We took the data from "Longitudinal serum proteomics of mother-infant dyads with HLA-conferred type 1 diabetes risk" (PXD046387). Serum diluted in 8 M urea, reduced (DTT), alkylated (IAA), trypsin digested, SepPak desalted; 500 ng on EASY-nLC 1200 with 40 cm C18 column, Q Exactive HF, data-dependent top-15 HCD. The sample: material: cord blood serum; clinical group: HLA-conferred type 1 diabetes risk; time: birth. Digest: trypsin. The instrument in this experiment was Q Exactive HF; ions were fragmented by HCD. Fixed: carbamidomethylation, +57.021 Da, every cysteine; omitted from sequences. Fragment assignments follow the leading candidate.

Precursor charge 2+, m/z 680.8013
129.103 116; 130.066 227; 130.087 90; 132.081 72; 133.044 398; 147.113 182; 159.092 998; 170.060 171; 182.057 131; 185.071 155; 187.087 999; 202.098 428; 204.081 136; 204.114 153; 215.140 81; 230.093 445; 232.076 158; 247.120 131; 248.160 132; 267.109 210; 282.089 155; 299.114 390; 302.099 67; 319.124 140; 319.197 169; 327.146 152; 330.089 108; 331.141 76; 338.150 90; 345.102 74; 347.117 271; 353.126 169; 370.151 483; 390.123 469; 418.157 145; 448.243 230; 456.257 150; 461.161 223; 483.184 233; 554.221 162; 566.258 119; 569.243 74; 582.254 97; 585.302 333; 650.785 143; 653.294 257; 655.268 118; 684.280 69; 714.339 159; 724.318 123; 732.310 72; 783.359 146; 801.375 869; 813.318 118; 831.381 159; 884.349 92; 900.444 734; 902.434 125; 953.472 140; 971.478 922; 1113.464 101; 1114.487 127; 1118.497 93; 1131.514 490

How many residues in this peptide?
11 residues in total.

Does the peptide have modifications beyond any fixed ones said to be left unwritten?
Yes. Present: carbamylation on the N-terminus.

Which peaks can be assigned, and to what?
147.113	y1
248.160	y2
319.197	y3
448.243	y4
585.302	y5
714.339	y6
801.375	y7
900.444	y8
971.478	y9
1131.514	y10
566.258	y10²⁺
230.093	b1
390.123	b2
461.161	b3
1113.464	b9
129.103	y1-H2O
130.087	y1-NH3
783.359	y7-H2O
953.472	y9-H2O
1114.487	y10-NH3
202.098	a1
204.081	internal CA-CO
232.076	internal CA
267.109	internal EH
483.184	internal SEHE
133.044	imm C(cam)
159.092	imm W

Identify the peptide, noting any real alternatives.
  [Carbamyl]-WCAVSEHEATK, strong

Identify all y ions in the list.
y1, y2, y3, y4, y5, y6, y7, y8, y9 and y10.

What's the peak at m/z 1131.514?
The m/z 1131.514 peak is y10, meaning the last 10 residues (CAVSEHEATK), charge 1+.

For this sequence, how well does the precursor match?
Calc. m/z 680.8012, error +0.2 ppm.

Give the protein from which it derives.
Serotransferrin (TF, P02787), residues 27 to 37.